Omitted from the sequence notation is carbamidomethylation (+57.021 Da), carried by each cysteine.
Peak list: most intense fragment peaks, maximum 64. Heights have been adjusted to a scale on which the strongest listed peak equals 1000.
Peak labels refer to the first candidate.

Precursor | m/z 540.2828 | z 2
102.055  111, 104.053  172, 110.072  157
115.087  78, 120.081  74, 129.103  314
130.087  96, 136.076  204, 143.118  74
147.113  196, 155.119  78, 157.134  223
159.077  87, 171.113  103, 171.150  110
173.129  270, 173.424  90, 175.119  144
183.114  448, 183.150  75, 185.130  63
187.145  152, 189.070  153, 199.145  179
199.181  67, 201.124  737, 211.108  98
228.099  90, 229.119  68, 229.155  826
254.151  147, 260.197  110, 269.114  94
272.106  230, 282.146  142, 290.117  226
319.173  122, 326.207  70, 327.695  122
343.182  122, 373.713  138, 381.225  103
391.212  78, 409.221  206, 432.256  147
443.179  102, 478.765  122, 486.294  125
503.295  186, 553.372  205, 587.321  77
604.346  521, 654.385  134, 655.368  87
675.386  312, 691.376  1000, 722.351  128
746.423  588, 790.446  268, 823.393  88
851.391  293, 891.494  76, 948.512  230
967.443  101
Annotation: 175.119 = y_1, 319.173 = y_3, 432.256 = y_4, 503.295 = y_5, 604.346 = y_6, 691.376 = y_7, 790.446 = y_8, 891.494 = y_9, 948.512 = y_10, 189.070 = b_2, 290.117 = b_3, 587.321 = y_6-NH3, 272.106 = b_3-H2O, 104.053 = immonium M
First choice: MGTVSTALGSR (confidence 99%)
Mods: none
Chemical formula: C43H78N14O16S
Calculated monoisotopic mass: 1078.5441 Da
Cleavages seen: 9 of 10
Observed mass: 1078.551 Da

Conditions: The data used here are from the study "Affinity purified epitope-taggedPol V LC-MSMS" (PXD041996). Species sampled: Arabidopsis thaliana. Conditions of this sample: strain: T87 cell line; material: cultured cells; genotype: stably expressing 3xFLAG-10xHis-NRPE1 and GFP; extract: anti-FLAG affinity purified Pol V complex; medium: JPL3 medium. The protein sample was treated with trypsin for digestion. Acquisition: HCD on Q Exactive.